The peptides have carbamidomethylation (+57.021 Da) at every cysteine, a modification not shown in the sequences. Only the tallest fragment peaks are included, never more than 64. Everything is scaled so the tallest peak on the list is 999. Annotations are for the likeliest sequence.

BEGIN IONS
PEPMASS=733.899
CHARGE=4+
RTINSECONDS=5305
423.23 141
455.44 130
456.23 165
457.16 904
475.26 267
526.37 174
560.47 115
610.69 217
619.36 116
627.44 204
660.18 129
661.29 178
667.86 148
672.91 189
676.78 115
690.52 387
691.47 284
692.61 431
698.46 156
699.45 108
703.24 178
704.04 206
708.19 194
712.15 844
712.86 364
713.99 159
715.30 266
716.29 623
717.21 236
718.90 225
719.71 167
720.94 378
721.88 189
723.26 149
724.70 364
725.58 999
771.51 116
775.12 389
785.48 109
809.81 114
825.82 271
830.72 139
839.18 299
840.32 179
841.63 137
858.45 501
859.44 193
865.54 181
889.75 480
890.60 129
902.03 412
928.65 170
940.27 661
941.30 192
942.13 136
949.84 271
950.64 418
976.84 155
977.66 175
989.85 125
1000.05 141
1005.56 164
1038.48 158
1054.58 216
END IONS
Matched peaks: no assignments
Assignment: unassigned

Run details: Derived from Bacillus subtilis subsp. subtilis str. 168. Cleaved with trypsin. Fragmented using CID. Fragment tolerance: 0.5 m/z.